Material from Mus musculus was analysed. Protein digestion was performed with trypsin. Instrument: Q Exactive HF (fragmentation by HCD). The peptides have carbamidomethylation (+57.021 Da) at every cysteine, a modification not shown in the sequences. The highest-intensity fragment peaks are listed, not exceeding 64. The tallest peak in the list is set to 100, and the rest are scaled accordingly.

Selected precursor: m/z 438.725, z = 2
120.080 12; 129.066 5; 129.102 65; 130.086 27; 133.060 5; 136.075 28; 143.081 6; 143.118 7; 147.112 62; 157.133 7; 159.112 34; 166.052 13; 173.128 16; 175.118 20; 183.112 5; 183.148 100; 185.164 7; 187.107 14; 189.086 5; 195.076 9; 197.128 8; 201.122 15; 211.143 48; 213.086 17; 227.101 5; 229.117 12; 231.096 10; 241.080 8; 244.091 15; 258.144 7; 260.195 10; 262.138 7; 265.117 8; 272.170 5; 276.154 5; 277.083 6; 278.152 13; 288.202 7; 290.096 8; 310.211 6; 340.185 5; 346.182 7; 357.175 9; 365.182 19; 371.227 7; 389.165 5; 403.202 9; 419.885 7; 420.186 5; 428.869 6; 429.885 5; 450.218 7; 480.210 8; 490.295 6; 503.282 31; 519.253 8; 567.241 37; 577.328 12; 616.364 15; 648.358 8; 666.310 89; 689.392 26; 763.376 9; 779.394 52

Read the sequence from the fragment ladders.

Given a precursor m/z of 438.725 and a charge of 2+, the neutral mass equals 875.435 Da.

y-ion series, C-terminus onward, starting at 19.018 (water plus a proton):
y1 147.112: +128.094 = K
y2 278.152: +131.040 = M
y3 365.182: +87.030 = S
y4 480.210: +115.028 = D
y5 567.241: +87.031 = S
y6 666.310: +99.069 = V
y7 779.394: +113.084 = L/I
Remainder from the last y ion to MH+: 97.05 = P

Beginning at a proton (1.007), read the b ions from the N-terminus:
b2 211.143: +210.136 = a gap that may be L/I + P (this step gives no order)
b3 310.211: +99.068 = V

With a calculated mass of 875.442 Da, PLVSDSMK is the matched peptide. The mass differences alone cannot distinguish L from I.

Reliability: 0.99
What each peak is: 129.102 = y(1)-18; 130.086 = y(1)-17; 147.112 = y(1); 159.112 = int. VS-28; 183.148 = a(2); 187.107 = int. VS; 211.143 = b(2); 278.152 = y(2); 290.096 = int. SDS; 310.211 = b(3); 365.182 = y(3); 389.165 = int. VSDS; 480.210 = y(4); 567.241 = y(5); 666.310 = y(6); 779.394 = y(7)